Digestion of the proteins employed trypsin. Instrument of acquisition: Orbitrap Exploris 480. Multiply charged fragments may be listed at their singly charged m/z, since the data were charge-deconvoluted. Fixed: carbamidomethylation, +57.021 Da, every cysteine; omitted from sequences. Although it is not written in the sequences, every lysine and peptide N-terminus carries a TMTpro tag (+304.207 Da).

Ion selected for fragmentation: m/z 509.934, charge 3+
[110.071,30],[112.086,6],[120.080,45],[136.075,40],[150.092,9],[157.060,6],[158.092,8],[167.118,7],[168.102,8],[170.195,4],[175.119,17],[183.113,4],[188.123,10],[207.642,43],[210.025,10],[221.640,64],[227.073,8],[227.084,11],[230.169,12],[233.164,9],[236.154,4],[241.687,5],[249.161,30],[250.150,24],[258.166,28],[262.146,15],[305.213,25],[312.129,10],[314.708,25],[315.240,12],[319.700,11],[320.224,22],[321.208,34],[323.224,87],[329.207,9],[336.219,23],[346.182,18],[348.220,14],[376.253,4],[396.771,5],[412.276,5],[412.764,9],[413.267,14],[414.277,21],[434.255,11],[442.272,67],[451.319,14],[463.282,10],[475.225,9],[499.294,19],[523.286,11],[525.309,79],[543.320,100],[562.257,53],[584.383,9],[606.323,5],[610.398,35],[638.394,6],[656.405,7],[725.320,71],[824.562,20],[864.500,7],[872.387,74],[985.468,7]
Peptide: HTLFYSEGNR
Posterior probability: 99%
Molecular formula: C62[13C]7H103N17[15N]2O20; Backbone bonds with an ion: 8 of 9; Order not fixed by the main ion series: G8-N9
Peak assignments: {"immonium H": 110.071, "immonium R-NH3": 112.086, "immonium F": 120.080, "immonium Y": 136.075, "y(1)-NH3": 158.092, "y(1)": 175.119, "b(1)^2+": 221.640, "whole tag": 305.213, "b(3)-H2O^2+": 319.700, "y(3)": 346.182, "a(1)": 414.277, "b(1)": 442.272, "y(4)": 475.225, "b(2)-H2O": 525.309, "b(2)": 543.320, "y(5)": 562.257, "b(3)-H2O": 638.394, "b(3)": 656.405, "y(6)": 725.320, "y(7)": 872.387, "y(8)": 985.468}